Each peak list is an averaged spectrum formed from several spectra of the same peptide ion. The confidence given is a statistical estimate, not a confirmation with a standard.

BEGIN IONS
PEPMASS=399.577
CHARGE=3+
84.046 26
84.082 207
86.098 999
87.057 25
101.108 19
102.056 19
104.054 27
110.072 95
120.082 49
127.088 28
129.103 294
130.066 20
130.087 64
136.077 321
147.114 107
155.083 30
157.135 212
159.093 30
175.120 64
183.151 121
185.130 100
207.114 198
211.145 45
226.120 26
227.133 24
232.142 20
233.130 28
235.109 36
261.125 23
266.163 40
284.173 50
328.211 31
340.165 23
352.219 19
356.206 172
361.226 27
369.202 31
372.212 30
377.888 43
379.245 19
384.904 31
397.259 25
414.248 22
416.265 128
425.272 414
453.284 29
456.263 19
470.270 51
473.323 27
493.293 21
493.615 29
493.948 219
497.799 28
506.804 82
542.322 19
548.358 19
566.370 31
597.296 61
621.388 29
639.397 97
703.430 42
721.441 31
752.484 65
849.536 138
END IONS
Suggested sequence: LAYPINKLHK
Certainty: 99%
Molecular formula: C57H93N15O13; Calculated monoisotopic mass: 1195.7077 Da; Bonds covered: 8 of 9; Protein: Small ribosomal subunit protein bS6 (rpsF, P02358); Residues: 47-56; Residues the ladder does not order: N6-K7
Peak identities: 86.10 [Imm-L/I], 425.27 [y7++], 136.08 [Imm-Y], 129.10 [y1-H2O], 157.14 [a2], 84.08 [Imm-K-NH3], 207.11 [internal AY-CO], 849.54 [y7], 183.15 [internal PI-CO], 147.11 [y1], 185.13 [b2], 639.40 [y5], 110.07 [Imm-H], 506.80 [y8++], 752.48 [y6], 130.09 [y1-NH3], 284.17 [y2], 211.15 [internal PI], 703.43 [internal PINKLH], 266.16 [y2-H2O], 235.11 [internal AY], 566.37 [internal PINKL], 453.28 [internal PINK], 233.13 [internal YP-CO], 87.06 [Imm-N], 397.26 [y3], 261.13 [internal YP], 493.29 [internal NKLH], 101.11 [Imm-K], 379.25 [y3-H2O], 542.32 [y9++]

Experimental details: In terms of species, the sample is from Escherichia coli. Ion dissociation was performed by HCD.